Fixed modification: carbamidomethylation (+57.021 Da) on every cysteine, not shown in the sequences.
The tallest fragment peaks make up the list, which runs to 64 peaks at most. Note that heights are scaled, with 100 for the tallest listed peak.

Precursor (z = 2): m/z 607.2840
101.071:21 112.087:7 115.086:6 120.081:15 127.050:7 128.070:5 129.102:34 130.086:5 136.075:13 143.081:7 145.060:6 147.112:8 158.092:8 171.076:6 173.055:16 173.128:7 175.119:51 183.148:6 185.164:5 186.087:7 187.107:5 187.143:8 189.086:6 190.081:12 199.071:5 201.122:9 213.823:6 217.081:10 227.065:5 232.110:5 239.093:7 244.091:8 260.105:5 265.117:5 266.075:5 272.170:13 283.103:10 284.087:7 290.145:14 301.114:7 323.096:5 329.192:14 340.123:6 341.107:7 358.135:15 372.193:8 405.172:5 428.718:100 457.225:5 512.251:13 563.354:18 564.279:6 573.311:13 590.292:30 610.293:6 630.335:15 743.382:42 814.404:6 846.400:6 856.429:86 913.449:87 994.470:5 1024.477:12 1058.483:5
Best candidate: GDQGP[+15.9949]P[+15.9949]GPFGPR, probable
PTMs: oxidation on P5 and oxidation on P6
Precursor mass error: +0.9 ppm
Explained intensity: 66%
Bond coverage: 9 of 11
Protein match: Collagen alpha-1(XXVII) chain B (col27a1b, A0A2B4SXQ8)
Position in protein: 198-209
Species: Stylophora pistillata
Neutral mass: 1212.553 Da
Identified fragments:
imm Q 101.071
imm R-NH3 112.087
imm F 120.081
int. GP[+15.9949]-CO 143.081
a2 145.060
y1-NH3 158.092
int. GP[+15.9949] 171.076
b2 173.055
y1 175.119
int. QG 186.087
int. DQ 244.091
y2 272.170
b3-H2O 283.103
b3-NH3 284.087
b3 301.114
y3 329.192
b4-H2O 340.123
b4-NH3 341.107
b4 358.135
y7++ 372.193
y8++ 428.718
y9++ 457.225
y5 573.311
y6 630.335
y7 743.382
y8 856.429
y9 913.449
y10-NH3 1024.477

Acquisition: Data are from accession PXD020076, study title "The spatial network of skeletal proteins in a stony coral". The sample was sourced from Stylophora pistillata. Protease for the digest: trypsin. Instrument = Q Exactive HF.